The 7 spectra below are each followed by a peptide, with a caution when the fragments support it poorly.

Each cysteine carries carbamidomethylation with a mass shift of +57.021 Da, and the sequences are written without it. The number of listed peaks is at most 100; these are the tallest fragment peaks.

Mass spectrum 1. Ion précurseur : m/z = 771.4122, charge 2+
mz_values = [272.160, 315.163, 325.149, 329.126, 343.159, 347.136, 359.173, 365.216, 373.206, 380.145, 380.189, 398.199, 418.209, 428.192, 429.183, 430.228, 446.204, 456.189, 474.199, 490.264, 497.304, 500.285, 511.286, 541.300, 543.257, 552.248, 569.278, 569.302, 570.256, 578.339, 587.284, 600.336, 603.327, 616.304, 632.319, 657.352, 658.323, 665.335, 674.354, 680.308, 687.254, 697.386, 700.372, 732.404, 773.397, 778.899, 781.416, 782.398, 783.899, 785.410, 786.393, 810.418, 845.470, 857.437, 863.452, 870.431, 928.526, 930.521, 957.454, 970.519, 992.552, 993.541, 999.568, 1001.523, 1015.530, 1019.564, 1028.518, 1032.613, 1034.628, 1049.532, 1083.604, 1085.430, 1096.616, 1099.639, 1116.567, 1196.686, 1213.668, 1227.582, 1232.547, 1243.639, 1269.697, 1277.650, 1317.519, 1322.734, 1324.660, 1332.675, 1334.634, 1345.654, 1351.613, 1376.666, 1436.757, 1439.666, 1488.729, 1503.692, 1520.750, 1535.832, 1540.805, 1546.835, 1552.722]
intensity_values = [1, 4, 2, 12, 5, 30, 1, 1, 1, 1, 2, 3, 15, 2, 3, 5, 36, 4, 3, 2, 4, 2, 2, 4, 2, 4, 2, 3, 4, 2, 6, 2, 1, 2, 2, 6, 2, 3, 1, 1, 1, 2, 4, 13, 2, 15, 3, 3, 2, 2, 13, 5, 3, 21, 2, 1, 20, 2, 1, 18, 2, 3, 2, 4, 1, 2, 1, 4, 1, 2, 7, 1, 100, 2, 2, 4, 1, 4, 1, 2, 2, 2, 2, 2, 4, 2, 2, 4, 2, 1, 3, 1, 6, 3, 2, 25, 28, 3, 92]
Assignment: MSQVPAPVPLM[+15.9949]SLR, 90%
Intensity explained: 38%; Bonds covered: 5 of 13
Interpreted peaks: 315.163 internal SQV; 329.126 b3-18; 347.136 b3; 365.216 internal VPAP; 418.209 a4; 428.192 b4-18; 429.183 b4-17; 446.204 b4; 500.285 y9(2+); 543.257 b5; 697.386 y13-17(2+); 732.404 y6; 810.418 b8; 928.526 y8; 999.568 y9; 1032.613 y10-64; 1096.616 y10

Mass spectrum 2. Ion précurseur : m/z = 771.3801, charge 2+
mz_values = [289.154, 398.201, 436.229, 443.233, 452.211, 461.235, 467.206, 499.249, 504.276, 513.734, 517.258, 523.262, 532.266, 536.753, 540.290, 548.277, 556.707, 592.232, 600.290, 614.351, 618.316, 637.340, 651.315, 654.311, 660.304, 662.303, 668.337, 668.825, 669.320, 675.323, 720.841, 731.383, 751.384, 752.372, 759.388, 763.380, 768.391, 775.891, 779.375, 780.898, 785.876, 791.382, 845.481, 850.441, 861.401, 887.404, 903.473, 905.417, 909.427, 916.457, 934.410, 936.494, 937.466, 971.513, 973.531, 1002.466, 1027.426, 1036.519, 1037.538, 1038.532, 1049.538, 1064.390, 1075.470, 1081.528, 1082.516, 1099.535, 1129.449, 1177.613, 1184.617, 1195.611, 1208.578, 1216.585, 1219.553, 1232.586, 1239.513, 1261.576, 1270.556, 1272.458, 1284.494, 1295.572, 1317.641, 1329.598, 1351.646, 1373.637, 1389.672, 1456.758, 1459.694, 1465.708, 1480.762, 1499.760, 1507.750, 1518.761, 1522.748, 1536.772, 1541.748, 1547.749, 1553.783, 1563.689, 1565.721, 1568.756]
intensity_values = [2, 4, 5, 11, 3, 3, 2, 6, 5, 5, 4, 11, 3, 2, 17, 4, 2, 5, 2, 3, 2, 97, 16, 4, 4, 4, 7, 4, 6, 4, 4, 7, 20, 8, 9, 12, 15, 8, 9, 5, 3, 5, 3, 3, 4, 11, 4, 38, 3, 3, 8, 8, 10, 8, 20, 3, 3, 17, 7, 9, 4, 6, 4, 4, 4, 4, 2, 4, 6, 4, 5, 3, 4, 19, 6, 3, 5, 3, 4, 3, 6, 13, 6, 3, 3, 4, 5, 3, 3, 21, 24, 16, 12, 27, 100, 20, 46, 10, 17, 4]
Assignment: VLTM[+15.9949]SGWNPPPGNR, 99%
Intensity explained: 39%; Bonds covered: 8 of 13
Interpreted peaks: 443.233 y4; 461.235 b4; 523.262 y5-17; 532.266 y10-18(2+); 540.290 y5; 548.277 b5; 637.340 y6; 751.384 y7; 763.380 a7; 791.382 b7; 887.404 b8-18; 905.417 b8; 937.466 y8; 1002.466 b9; 1081.528 y10; 1082.516 b10-17; 1099.535 b10; 1329.598 y12; 1541.748 precursor

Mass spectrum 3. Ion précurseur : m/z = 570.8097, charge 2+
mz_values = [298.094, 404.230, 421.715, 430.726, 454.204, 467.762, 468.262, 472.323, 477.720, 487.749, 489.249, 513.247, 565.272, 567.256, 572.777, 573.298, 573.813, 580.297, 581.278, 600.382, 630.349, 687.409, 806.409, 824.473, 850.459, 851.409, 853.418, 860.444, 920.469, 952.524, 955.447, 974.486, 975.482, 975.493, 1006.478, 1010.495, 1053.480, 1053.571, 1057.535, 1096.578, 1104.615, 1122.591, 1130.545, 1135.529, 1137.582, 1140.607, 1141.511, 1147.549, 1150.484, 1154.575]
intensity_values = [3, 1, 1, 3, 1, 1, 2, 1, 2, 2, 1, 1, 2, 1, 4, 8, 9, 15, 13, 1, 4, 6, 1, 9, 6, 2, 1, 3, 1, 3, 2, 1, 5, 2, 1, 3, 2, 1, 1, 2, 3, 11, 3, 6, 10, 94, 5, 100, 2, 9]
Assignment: STQHSQALLR, 90%
Intensity explained: 33%; Bonds covered: 7 of 9
Interpreted peaks: 404.230 y7-17(2+); 454.204 b4; 467.762 y8-18(2+); 468.262 y8-17(2+); 472.323 y4; 600.382 y5; 687.409 y6; 824.473 y7; 853.418 b8; 952.524 y8; 1053.571 y9; 1140.607 precursor

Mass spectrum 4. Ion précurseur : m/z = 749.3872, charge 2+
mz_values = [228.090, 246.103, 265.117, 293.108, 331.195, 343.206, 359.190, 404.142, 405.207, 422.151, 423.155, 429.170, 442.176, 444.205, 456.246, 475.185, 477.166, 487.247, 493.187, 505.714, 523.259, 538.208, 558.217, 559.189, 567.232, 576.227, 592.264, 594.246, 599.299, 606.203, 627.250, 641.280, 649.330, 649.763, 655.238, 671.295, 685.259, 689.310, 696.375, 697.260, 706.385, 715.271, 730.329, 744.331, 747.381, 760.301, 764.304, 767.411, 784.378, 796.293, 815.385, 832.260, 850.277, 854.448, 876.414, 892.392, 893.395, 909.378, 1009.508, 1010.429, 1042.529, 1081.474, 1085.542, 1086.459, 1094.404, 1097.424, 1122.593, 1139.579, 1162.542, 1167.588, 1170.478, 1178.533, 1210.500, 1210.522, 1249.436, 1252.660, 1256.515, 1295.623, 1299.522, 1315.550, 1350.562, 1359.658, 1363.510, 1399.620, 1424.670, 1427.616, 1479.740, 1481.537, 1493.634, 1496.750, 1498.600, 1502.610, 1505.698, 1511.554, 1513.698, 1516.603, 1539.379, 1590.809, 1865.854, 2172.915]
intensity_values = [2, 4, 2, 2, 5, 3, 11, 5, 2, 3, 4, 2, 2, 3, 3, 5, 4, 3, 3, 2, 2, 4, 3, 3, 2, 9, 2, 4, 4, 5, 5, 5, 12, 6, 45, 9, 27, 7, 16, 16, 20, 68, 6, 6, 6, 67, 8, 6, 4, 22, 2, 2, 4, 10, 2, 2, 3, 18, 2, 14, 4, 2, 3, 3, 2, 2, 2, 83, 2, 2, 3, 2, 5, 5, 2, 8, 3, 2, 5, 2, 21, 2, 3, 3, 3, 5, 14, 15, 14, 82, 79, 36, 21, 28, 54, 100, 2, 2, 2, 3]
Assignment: SSALPSTSAPANAPAR, 90%
Intensity explained: 13%; Bonds covered: 7 of 15
Interpreted peaks: 331.195 a4; 343.206 y3; 359.190 b4; 456.246 b5; 696.375 y7; 767.411 y8; 784.378 b9-18; 854.448 y9; 1042.529 y11; 1139.579 y12; 1252.660 y13

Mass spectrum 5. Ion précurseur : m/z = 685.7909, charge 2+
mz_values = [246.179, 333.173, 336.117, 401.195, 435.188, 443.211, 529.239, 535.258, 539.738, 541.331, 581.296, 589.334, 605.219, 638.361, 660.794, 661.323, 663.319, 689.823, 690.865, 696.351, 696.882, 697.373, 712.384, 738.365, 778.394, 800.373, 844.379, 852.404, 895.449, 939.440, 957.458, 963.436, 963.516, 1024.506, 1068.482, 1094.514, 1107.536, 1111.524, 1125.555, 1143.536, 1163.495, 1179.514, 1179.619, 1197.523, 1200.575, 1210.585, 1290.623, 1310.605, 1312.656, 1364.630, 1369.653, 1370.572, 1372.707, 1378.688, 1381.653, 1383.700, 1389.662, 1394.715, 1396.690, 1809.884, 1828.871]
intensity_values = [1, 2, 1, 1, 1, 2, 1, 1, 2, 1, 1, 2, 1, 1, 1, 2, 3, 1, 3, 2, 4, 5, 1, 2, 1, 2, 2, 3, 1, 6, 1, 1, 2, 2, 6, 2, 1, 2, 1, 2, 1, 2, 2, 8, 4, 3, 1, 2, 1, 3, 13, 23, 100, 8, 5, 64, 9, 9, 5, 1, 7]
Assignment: [+42.0106]-SYDYHQSWSR, 90%
Intensity explained: 9%; Bonds covered: 5 of 9
Interpreted peaks: 535.258 y4; 539.738 y8(2+); 663.319 y5; 800.373 y6; 963.436 y7; 1370.572 precursor

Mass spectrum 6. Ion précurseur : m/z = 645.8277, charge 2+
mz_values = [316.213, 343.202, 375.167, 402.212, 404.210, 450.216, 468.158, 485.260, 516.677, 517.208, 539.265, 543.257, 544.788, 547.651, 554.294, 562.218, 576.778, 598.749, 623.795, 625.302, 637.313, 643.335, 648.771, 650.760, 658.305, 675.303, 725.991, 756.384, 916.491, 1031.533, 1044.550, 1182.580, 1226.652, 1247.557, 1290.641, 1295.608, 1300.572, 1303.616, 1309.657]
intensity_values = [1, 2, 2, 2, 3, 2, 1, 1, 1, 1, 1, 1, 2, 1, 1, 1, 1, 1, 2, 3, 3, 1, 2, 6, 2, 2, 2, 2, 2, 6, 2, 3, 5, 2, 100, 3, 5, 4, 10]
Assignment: M[+15.9949]VQLKEDQQR, 90%
Intensity explained: 6%; Bonds covered: 4 of 9
Interpreted peaks: 375.167 b3; 402.212 y6(2+); 637.313 precursor-17(2+); 675.303 y5; 916.491 y7; 1044.550 y8

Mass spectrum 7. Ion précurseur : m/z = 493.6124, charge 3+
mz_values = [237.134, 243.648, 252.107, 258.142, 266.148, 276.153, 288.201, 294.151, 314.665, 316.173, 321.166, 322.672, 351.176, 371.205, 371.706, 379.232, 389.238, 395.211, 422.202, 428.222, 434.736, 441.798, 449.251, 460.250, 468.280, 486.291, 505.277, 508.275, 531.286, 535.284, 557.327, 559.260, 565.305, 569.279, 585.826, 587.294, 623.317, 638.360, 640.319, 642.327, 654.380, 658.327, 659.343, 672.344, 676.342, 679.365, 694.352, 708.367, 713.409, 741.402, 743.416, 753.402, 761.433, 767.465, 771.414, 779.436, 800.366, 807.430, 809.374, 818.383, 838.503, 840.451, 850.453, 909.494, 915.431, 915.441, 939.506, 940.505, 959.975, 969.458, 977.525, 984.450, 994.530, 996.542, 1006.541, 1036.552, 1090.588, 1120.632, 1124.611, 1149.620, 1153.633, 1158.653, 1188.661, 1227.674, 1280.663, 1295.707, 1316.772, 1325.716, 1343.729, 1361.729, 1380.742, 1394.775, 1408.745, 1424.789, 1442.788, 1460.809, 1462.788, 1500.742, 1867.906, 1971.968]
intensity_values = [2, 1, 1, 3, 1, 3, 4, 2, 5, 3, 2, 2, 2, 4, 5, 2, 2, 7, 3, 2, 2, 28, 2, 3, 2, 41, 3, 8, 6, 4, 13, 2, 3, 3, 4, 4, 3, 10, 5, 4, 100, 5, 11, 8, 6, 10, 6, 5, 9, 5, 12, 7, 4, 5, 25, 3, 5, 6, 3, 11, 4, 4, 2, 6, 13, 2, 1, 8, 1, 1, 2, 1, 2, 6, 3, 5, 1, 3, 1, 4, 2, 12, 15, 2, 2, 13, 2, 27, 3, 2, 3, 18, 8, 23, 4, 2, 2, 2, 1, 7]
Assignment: VLTGSELAPAVFFK, 55%; else another sequence or form, 45%
Interpreted peaks: 587.294 b6; 753.402 b8-18; 771.414 b8; 779.436 y7; 850.453 b9-18; 939.506 b10; 1090.588 y10-18; 1361.729 y13-18

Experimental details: The sample is from Mus musculus. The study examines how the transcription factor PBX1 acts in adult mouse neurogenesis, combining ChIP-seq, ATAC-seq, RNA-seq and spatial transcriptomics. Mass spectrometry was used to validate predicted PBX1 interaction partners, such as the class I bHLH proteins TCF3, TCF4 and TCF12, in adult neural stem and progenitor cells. The proteins underwent trypsin digestion. Instrument = timsTOF Pro 2. Peaks come from MaxQuant's processed lists, in which most multiply charged fragments are given as 1+.